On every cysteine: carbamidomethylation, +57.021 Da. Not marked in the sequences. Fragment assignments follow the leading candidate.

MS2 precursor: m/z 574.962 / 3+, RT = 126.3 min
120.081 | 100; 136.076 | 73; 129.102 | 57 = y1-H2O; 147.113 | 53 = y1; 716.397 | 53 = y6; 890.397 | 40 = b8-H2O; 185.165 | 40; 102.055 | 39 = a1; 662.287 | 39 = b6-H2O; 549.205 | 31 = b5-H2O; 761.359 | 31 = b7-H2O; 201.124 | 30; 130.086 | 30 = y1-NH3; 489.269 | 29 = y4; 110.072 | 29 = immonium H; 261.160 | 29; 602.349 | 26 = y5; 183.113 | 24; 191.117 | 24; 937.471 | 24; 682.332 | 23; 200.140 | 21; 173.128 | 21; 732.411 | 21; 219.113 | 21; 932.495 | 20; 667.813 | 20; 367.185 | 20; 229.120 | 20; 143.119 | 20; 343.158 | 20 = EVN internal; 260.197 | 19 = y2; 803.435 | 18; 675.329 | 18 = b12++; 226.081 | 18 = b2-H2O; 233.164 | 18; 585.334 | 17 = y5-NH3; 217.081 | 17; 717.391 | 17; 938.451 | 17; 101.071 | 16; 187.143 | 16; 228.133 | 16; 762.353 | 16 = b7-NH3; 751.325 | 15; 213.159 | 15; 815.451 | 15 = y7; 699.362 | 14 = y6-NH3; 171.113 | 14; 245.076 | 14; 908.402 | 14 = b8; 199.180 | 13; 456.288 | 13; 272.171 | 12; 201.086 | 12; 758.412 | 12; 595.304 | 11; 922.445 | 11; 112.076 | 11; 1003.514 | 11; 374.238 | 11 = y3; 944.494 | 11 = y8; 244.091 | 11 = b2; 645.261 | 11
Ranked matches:
#1 ENDAHLVEVNLN(+0.98)NIK (confidence 95%)
#2 ENDAHLVEVNLNN(+0.98)IK (confidence 5%)
PTMs: deamidation on N12 | Formula: C73H119N21O27 | Calculated monoisotopic mass: 1721.8584 Da | From protein: Tropomodulin-3 (TMOD3, Q9NYL9) | Residues whose order the peaks leave open: E1-N2, D3-V7

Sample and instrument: The material is from Homo sapiens. The sample: material: colorectal tissue, microdissected cells (FFPE); clinical group: adenoma. The protein sample was treated with trypsin for digestion. MS/MS fragmentation: HCD.